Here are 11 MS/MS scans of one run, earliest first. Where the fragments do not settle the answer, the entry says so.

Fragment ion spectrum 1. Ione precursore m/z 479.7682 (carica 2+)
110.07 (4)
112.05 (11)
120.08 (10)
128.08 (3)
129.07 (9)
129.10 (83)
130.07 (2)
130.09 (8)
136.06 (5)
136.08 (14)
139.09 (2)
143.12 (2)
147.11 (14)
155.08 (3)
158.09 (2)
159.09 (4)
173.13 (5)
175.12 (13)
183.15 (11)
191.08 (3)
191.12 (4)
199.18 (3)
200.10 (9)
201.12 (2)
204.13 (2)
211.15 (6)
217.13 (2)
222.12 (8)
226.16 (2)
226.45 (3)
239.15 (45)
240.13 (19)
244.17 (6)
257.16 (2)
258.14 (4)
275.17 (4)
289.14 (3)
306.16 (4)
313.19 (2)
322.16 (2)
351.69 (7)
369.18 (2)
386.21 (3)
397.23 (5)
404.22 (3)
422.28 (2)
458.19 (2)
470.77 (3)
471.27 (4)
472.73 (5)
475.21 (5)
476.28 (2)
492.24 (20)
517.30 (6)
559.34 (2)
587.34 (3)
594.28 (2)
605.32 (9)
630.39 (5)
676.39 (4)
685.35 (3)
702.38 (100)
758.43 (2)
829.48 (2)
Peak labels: 175.12: y1 +R; 306.16: y2 +M; 492.24: y3 +W; 605.32: y4 +I; 702.38: y5 +P; 351.69: y5(2+); 257.16: b2 +QK; 158.09: y1-NH3; 289.14: y2-NH3; 475.21: y3-NH3; 685.35: y5-NH3; 239.15: b2-H2O; 240.13: b2-NH3; 470.77: precursor-H2O(2+); 183.15: int(PI-CO); 211.15: int(PI); 226.16: int(KP); 397.23: int(PIW); 159.09: imm(W)
Proposed sequence: QKPIWMR, 95%
Calculated monoisotopic mass: 957.5218 Da

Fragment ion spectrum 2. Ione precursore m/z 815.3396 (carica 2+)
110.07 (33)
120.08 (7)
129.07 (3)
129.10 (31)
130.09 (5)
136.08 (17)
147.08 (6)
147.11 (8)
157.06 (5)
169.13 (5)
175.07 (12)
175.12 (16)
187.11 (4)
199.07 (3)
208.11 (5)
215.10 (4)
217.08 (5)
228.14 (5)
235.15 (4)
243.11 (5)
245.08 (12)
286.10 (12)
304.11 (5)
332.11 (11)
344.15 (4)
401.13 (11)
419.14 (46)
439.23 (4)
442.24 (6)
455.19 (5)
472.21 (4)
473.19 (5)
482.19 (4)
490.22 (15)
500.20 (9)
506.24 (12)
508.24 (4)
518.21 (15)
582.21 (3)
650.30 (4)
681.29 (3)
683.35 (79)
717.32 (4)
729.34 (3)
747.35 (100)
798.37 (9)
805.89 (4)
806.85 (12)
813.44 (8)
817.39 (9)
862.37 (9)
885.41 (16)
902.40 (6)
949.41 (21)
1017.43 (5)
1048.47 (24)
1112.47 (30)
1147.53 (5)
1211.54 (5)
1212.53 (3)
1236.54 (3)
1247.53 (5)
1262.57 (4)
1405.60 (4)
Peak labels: 175.12: y1 +R; 506.24: y4 +PM(+15.99)S; 650.30: y6 +GS; 747.35: y7 +P; 862.37: y8 +D; 949.41: y9 +S; 1112.47: y10 +Y; 1211.54: y11 +V; 175.07: b2 +SS; 304.11: b3 +E; 419.14: b4 +D; 518.21: b5 +V; 442.24: y4-CH4SO; 683.35: y7-CH4SO; 729.34: y7-H2O; 885.41: y9-CH4SO; 1048.47: y10-CH4SO; 1262.57: y12-CH4SO; 157.06: b2-H2O; 286.10: b3-H2O; 401.13: b4-H2O; 500.20: b5-H2O; 147.08: a2; 490.22: a5; 187.11: int(DV-CO); 199.07: int(SE-H2O); 215.10: int(DV); 217.08: int(SE); 245.08: int(ED); 332.11: int(SED); 344.15: int(EDV); 136.08: imm(Y)
Proposed sequence: SSEDVYSDPGSPM(+15.99)SR, 99%
Calculated monoisotopic mass: 1628.6624 Da

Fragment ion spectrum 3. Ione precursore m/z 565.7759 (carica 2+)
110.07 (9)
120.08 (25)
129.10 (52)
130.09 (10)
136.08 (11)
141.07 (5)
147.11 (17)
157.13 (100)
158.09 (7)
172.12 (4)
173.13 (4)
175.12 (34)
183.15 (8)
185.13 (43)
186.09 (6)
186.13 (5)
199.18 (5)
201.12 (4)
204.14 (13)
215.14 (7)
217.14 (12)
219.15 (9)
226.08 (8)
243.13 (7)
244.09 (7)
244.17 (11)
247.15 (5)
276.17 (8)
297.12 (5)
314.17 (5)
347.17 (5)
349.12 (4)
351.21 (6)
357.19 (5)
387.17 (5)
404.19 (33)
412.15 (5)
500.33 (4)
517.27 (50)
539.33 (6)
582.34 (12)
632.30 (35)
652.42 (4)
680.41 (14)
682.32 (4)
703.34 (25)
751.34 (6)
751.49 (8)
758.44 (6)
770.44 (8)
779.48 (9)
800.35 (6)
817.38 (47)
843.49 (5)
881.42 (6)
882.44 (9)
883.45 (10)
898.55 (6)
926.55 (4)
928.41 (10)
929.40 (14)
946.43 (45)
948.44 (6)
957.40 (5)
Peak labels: 175.12: y1 +R; 347.17: y3 +GD; 404.19: y4 +G; 517.27: y5 +L; 632.30: y6 +D; 703.34: y7 +A; 817.38: y8 +N; 946.43: y9 +E; 185.13: b2 +AL; 314.17: b3 +E; 158.09: y1-NH3; 387.17: y4-NH3; 800.35: y8-NH3; 928.41: y9-H2O; 929.40: y9-NH3; 157.13: a2; 186.09: int(NA); 215.14: int(LE-CO); 226.08: int(EN-H2O); 243.13: int(LE); 244.09: int(EN)
Proposed sequence: ALENADLGGDR, 99%
Calculated monoisotopic mass: 1129.5364 Da

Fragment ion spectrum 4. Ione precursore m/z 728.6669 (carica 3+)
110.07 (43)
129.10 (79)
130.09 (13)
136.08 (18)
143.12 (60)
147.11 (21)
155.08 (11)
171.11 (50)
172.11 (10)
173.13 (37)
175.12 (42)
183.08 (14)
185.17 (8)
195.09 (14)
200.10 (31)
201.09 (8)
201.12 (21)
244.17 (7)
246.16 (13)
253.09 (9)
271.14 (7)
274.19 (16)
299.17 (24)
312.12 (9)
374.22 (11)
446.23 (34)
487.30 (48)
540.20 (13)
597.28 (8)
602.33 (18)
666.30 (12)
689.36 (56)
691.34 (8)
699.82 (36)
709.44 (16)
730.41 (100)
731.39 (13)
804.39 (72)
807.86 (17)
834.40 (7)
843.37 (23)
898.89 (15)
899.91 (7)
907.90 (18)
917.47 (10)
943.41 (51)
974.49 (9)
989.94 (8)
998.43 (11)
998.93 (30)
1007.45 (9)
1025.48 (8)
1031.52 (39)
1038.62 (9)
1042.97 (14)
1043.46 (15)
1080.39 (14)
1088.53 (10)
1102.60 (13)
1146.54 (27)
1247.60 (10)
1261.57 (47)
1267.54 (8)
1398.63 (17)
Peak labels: 175.12: y1 +R; 246.16: y2 +A; 374.22: y3 +Q; 487.30: y4 +L; 602.33: y5 +D; 689.36: y6 +S; 804.39: y7 +D; 917.47: y8 +I; 974.49: y9 +G; 1031.52: y10 +G; 1146.54: y11 +D; 1261.57: y12 +D; 1398.63: y13 +H; 699.82: y13(2+); 807.86: y15(2+) +SE; 843.37: y16(2+) +A; 907.90: y17(2+) +E; 943.41: y18(2+) +A; 1007.45: y19(2+) +Q; 1042.97: y20(2+) +A; 171.11: b2 +VA; 299.17: b3 +Q; 898.89: y17-H2O(2+); 998.43: y19-H2O(2+); 998.93: y19-NH3(2+); 143.12: a2; 172.11: int(AQ-CO); 183.08: int(AE-H2O); 200.10: int(AQ); 201.09: int(AE); 253.09: int(HD); 271.14: int(AQA); 110.07: imm(H)
Proposed sequence: VAQAEASEHDDGGIDSDLQAR, 99%
Calculated monoisotopic mass: 2182.9727 Da

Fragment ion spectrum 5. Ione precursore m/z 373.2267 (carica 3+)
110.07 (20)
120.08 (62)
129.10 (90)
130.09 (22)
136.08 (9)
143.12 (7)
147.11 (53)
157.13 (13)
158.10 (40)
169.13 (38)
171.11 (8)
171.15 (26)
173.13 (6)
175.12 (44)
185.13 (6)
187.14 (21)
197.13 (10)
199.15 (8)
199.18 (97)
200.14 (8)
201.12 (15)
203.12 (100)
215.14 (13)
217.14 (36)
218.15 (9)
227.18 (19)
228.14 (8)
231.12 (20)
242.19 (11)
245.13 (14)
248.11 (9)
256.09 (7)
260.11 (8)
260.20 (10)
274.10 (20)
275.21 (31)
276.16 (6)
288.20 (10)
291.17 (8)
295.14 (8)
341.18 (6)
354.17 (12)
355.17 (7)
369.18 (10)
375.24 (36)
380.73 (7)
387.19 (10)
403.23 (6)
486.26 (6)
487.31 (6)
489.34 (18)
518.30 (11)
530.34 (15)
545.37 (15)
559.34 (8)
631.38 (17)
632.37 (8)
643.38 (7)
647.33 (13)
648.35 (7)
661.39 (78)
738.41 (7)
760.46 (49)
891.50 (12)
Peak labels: 147.11: y1 +K; 275.21: y2 +K; 489.34: y4 +TL; 661.39: y6 +GD; 760.46: y7 +V; 380.73: y7(2+); 891.50: y8 +M; 227.18: b2 +II; 129.10: y1-H2O; 130.09: y1-NH3; 643.38: y6-H2O; 199.18: a2; 256.09: int(GDT-H2O); 274.10: int(GDT); 387.19: int(GDTL)
Proposed sequence: IIMVGDTLKK, 99%
Calculated monoisotopic mass: 1116.6577 Da

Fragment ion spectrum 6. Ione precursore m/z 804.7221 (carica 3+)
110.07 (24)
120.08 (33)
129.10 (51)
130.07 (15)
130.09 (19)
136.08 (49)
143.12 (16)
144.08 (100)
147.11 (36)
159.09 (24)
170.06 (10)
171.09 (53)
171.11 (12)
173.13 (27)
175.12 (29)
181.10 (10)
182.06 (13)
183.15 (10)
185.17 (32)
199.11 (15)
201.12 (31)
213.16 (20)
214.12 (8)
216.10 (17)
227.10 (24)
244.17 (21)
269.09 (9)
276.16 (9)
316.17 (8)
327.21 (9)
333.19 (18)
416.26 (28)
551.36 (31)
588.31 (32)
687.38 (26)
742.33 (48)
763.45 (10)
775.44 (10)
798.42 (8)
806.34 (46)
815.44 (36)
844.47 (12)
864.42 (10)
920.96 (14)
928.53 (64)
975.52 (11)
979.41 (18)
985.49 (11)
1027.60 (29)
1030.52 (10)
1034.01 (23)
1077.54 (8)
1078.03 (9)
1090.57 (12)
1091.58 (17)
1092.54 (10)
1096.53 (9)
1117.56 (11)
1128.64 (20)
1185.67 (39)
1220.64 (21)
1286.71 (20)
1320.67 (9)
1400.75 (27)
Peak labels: 147.11: y1 +K; 775.44: y6; 1090.57: y9 +SDI; 1320.67: y11 +TE; 979.41: b9; 129.10: y1-H2O; 130.09: y1-NH3; 120.08: imm(F)
Proposed sequence: RDFSDEASALTESDIEETLRK, 90%
Calculated monoisotopic mass: 2411.1452 Da

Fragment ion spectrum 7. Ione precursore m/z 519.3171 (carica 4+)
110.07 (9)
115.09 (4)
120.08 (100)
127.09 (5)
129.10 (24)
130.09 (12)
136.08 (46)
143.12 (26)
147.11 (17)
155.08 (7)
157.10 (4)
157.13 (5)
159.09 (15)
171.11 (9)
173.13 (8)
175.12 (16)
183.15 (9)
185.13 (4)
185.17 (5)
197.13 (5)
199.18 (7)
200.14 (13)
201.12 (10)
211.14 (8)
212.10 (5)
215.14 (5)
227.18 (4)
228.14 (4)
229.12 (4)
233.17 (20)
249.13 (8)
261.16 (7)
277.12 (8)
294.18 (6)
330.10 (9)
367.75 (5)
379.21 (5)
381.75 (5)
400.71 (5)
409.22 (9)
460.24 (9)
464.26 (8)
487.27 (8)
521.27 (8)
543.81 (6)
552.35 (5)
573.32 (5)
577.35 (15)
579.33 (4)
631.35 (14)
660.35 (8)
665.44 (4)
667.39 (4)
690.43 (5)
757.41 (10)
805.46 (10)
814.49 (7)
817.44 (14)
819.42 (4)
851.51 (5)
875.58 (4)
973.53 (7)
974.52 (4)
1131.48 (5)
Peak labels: 147.11: y1 +K; 631.35: y7; 817.44: y8 +W; 409.22: y8(2+); 973.53: y10 +GV; 487.27: y10(2+); 543.81: y11(2+) +L; 211.14: b2 +LP; 665.44: b6; 381.75: b7(2+) +P; 875.58: b8 +L; 129.10: y1-H2O; 130.09: y1-NH3; 400.71: y8-NH3(2+); 183.15: a2; 552.35: int(PNIKV); 159.09: imm(W)
Proposed sequence: LPNIKVPLILGVWGGKGQGK, 90%
Calculated monoisotopic mass: 2073.2463 Da

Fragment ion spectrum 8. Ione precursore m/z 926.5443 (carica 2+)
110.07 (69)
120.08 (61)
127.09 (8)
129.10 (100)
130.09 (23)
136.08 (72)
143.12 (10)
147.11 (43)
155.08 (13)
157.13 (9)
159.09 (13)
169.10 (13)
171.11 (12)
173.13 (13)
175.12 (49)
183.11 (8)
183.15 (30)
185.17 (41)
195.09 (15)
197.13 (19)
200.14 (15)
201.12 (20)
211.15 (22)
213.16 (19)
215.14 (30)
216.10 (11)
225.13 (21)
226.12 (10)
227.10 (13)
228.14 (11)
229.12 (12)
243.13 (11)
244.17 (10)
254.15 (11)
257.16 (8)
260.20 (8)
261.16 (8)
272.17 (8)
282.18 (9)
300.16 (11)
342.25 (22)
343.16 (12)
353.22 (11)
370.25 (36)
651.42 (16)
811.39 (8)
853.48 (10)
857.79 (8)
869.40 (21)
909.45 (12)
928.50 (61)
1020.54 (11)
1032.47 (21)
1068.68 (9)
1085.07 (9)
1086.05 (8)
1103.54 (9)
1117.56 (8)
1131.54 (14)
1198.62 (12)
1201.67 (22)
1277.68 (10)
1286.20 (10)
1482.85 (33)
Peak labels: 147.11: y1 +K; 260.20: y2 +L; 1201.67: y11; 1482.85: y14 +PAL; 257.16: b3 +KGA; 370.25: b4 +I; 651.42: b7 +PAL; 129.10: y1-H2O; 130.09: y1-NH3; 169.10: b2-NH3; 353.22: b4-NH3; 342.25: a4
Proposed sequence: KGAIPALPTESEALTLLK, 90%
Calculated monoisotopic mass: 1851.0717 Da

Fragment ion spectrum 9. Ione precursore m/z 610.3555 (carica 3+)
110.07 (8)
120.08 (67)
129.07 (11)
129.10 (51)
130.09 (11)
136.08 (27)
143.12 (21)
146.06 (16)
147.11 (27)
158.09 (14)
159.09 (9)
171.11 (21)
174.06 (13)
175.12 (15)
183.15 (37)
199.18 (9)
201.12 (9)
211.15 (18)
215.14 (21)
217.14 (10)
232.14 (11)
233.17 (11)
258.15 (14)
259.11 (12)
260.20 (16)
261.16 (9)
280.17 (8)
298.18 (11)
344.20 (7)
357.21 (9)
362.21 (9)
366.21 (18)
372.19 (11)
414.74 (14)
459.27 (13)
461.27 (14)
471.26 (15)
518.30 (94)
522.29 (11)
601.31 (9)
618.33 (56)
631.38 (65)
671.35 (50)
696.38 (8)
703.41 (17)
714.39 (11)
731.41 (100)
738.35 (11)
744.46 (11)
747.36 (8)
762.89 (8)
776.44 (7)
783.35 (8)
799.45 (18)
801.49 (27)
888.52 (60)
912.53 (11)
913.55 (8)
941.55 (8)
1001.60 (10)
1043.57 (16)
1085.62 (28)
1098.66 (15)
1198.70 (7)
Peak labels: 147.11: y1 +K; 260.20: y2 +L; 461.27: y4 +SN; 518.30: y5 +G; 631.38: y6 +L; 744.46: y7 +L; 801.49: y8 +G; 888.52: y9 +S; 1001.60: y10 +I; 1098.66: y11 +P; 471.26: b4; 618.33: b5 +F; 731.41: b6 +L; 366.21: b6(2+); 414.74: b7(2+) +P; 941.55: b8 +I; 1085.62: b10 +SG; 1198.70: b11 +L; 129.10: y1-H2O; 130.09: y1-NH3; 357.21: y3-NH3; 601.31: b5-NH3; 714.39: b6-NH3; 776.44: b15-H2O(2+); 703.41: a6; 913.55: a8; 143.12: int(GL-CO); 171.11: int(GL); 183.15: int(LP-CO); 201.12: int(IS); 211.15: int(LP); 233.17: int(FL-CO); 258.15: int(ISG); 259.11: int(GSN); 261.16: int(FL); 280.17: int(PIS-H2O); 298.18: int(PIS); 372.19: int(LGSN); 120.08: imm(F)
Proposed sequence: KDVQFLPISGLLGSNLK, 99%
Calculated monoisotopic mass: 1828.0458 Da

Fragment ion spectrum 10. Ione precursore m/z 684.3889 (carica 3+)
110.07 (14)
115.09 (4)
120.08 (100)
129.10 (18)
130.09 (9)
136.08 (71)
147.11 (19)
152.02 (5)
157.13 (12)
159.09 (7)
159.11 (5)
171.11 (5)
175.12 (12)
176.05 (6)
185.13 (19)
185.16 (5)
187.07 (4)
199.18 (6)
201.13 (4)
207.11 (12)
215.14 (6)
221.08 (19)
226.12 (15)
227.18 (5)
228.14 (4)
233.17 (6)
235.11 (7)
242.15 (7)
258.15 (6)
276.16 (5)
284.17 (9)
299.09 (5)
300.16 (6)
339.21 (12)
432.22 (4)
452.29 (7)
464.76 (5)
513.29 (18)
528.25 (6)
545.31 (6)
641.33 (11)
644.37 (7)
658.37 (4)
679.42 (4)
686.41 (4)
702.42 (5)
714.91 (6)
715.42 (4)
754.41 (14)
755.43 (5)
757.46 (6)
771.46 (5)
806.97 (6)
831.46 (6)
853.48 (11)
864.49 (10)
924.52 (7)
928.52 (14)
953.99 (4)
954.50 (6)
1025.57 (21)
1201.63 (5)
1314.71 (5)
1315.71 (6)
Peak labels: 147.11: y1 +K; 284.17: y2 +H; 528.25: y4 +ED; 641.33: y5 +L; 754.41: y6 +L; 853.48: y7 +V; 924.52: y8 +A; 1201.63: y10 +NY; 1314.71: y11 +I; 185.13: b2 +IA; 129.10: y1-H2O; 130.09: y1-NH3; 157.13: a2; 339.21: int(PQI); 452.29: int(PQII); 110.07: imm(H); 136.08: imm(Y); 1315.71: y11+i
Proposed sequence: IATPQIIINYAVLLEDHK, 99%
Calculated monoisotopic mass: 2050.1463 Da

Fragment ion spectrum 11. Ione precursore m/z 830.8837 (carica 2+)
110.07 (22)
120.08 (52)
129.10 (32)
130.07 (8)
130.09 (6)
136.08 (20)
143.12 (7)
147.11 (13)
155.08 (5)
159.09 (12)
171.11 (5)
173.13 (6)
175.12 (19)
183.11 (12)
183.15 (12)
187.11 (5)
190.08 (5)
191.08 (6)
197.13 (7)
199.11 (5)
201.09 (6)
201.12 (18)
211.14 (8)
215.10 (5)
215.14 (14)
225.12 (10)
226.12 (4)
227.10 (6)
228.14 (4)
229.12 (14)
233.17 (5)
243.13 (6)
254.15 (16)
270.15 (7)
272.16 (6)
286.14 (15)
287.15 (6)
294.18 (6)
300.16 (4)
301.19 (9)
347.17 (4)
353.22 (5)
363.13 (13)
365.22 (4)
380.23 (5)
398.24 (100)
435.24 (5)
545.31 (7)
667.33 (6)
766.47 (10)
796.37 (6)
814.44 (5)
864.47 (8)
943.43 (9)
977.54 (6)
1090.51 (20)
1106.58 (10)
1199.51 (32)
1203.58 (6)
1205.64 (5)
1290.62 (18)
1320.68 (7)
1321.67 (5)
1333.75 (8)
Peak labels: 147.11: y1 +K; 294.18: y2 +F; 365.22: y3 +A; 129.10: y1-H2O; 130.09: y1-NH3; 287.15: a2; 120.08: imm(F); 159.09: imm(W)
Proposed sequence: QWAEAATDFFEAFK, 60% or DVENM(+15.99)YQYLEGRK, 5%
More than one sequence is compatible with the scan.

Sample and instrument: Peptides were generated by digestion with trypsin. The fragments were produced by HCD.